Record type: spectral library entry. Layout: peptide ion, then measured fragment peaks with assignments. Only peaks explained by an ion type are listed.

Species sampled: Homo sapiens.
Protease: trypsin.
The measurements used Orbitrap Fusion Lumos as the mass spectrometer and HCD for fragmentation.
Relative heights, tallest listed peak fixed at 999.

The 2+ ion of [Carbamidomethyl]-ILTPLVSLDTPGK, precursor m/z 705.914
129.102 ... 133 = y1-H2O
143.117 ... 660 = a1
183.148 ... 70 = internal-PL-CO
201.122 ... 78 = internal-SL
211.143 ... 65 = internal-PL
215.138 ... 129 = internal-LT
256.201 ... 777 = a2
284.195 ... 516 = b2
301.185 ... 174 = y3
385.243 ... 488 = b3
402.233 ... 63 = y4
696.905 ... 241 = precursor-H2O++
697.406 ... 247 = precursor-H2O++ isotope
717.375 ... 158 = y7
816.445 ... 77 = y8
929.526 ... 70 = y9
1026.577 ... 999 = y10
1127.624 ... 746 = y11
1240.707 ... 99 = y12
Est. probability: 0.85

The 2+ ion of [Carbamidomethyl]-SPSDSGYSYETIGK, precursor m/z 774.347
147.112 ... 174 = y1
204.133 ... 497 = y2
214.117 ... 185 = a2
242.112 ... 216 = b2
317.216 ... 173 = y3
418.263 ... 208 = y4
444.170 ... 199 = b4
531.202 ... 136 = b5
547.306 ... 149 = y5
702.315 ... 999 = y13++
710.368 ... 182 = y6
765.336 ... 164 = precursor-H2O++
765.838 ... 182 = precursor-H2O++ isotope
797.398 ... 452 = y7
960.460 ... 202 = y8
1017.481 ... 492 = y9
1213.455 ... 140 = b11-H2O
1219.538 ... 394 = y11
1306.570 ... 866 = y12
1403.620 ... 278 = y13
Est. probability: 0.85